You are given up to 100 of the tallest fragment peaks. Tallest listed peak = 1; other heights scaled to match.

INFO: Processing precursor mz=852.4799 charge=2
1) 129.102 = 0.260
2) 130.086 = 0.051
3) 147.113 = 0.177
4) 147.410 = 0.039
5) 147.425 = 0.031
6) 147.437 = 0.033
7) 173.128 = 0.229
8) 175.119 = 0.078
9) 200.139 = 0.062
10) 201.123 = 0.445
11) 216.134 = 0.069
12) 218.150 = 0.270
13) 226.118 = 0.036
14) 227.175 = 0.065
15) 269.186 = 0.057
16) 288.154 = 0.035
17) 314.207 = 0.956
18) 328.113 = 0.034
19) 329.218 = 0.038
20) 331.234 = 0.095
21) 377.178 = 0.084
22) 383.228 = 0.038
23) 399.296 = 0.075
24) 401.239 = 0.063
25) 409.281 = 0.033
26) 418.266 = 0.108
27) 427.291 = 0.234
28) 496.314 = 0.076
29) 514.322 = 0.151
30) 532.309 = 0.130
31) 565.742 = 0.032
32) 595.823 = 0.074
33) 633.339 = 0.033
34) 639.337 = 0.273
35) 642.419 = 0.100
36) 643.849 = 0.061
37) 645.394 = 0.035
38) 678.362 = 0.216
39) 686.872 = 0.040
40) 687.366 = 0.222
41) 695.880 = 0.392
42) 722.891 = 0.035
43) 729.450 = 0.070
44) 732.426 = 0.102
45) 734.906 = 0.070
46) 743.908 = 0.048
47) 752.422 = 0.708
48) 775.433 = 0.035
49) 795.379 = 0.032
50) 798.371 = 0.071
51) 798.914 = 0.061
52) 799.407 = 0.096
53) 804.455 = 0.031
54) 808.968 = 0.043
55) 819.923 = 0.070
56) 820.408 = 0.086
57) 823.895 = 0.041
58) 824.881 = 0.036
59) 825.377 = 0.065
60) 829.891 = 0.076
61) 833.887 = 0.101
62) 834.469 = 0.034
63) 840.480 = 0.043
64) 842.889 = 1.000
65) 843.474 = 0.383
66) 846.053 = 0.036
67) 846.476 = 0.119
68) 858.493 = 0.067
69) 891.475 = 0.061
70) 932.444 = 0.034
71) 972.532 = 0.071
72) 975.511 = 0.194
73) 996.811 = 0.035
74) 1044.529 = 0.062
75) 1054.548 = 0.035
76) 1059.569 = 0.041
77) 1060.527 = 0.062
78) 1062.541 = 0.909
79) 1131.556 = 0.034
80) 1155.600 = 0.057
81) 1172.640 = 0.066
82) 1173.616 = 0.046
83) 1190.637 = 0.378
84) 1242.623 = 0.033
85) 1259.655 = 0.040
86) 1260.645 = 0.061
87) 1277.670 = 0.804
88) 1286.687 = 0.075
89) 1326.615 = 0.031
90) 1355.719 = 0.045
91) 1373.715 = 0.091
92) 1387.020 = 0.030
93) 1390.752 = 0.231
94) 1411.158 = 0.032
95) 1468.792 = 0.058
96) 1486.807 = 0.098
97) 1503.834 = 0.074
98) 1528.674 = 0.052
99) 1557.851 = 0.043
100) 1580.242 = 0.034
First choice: SILLSKSENSLNSIAK (almost certain, 99%)
Mods: none | Mass error: -0.7 ppm | Explained intensity: 77% | Bond coverage: 15 of 15
Annotation: y1 +K at 147.113, y2 +A at 218.150, y3 +I at 331.234, y4 +S at 418.266, y5 +N at 532.309, y6 +L at 645.394, y7 +S at 732.426, y8 +N at 846.476, y9 +E at 975.511, y10 +S at 1062.541, y11 +K at 1190.637, y11^2 at 595.823, y12 +S at 1277.670, y12^2 at 639.337, y13 +L at 1390.752, y13^2 at 695.880, y14 +L at 1503.834, y14^2 at 752.422, y15^2 +I at 808.968, b2 +SI at 201.123, b3 +L at 314.207, b4 +L at 427.291, b5 +S at 514.322, b6 +K at 642.419, b7 +S at 729.450, b8 +E at 858.493, b9 +N at 972.532, b10 +S at 1059.569, b12 +LN at 1286.687, b12^2 at 643.849, b13 +S at 1373.715, b13^2 at 687.366, b14 +I at 1486.807, b14^2 at 743.908, b15 +A at 1557.851, y1-H2O at 129.102, y1-NH3 at 130.086, y2-H2O at 200.139, y4-NH3 at 401.239, y10-H2O at 1044.529, y11-NH3 at 1173.616, y12-H2O at 1259.655, y12-NH3 at 1260.645, y13-H2O^2 at 686.872, b4-H2O at 409.281, b5-H2O at 496.314, b8-H2O at 840.480, b13-H2O at 1355.719, b13-H2O^2 at 678.362, b14-H2O at 1468.792, b14-H2O^2 at 734.906, a2 at 173.128, a4 at 399.296, precursor-H2O^2 at 843.474, int(SK) at 216.134, int(IL) at 227.175, int(LSK) at 329.218

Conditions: The sample: run type: standard. Fragmentation mode: HCD. The peptides are synthetic standards.